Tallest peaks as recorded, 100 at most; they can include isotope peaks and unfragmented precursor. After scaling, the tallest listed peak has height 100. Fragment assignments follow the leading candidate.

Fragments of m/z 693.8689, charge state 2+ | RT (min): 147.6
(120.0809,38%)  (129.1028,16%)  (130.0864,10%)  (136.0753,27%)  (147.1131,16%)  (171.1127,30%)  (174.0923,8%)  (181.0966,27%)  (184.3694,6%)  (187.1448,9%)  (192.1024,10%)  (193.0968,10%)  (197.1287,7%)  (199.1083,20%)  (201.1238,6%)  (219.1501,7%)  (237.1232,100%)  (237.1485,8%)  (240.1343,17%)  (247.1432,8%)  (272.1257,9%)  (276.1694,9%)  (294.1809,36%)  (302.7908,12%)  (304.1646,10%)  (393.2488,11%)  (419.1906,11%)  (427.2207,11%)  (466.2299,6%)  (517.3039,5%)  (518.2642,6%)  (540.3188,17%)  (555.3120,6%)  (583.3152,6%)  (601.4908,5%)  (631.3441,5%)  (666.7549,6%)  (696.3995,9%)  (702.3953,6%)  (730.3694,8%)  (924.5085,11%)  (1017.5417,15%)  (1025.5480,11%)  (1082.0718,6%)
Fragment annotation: 147.1131 is y1 | 294.1809 is y2 | 393.2488 is y3 | 540.3188 is y4 | 696.3995 is y6 | 924.5085 is y8 | 1025.5480 is y9 | 129.1028 is y1-H2O | 130.0864 is y1-NH3 | 276.1694 is y2-H2O | 237.1232 is a2 | 171.1127 is internal PT-CO | 181.0966 is internal PT-H2O | 199.1083 is internal PT | 219.1501 is internal VF-CO | 247.1432 is internal VF | 272.1257 is internal DGV | 304.1646 is internal GVF | 419.1906 is internal DGVF | 427.2207 is internal PTLD | 120.0809 is imm. F | 136.0753 is imm. Y
Suggested sequence: TYPTLDGVFVFK
Confidence: 95%
Modified residues: none; Elemental formula: C68H99N13O18; Theoretical neutral mass: 1385.7231 Da; Intensity explained: 72%; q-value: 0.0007; Taxon: Proteus mirabilis; Neutral mass: 1385.723 Da; Cleavage: one end was not made by the enzyme; Residues whose order the peaks leave open: T1-P3, L5-D6, G7-V8

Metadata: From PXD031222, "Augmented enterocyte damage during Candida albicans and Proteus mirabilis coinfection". Species in the dataset: Candida albicans and Proteus mirabilis HI4320. Conditions of this sample: strain: HI4320; medium: KBM cell culture medium; treatment: none (unconditioned medium); time: 5 h. The protease here was trypsin. Which instrument? Q Exactive HF.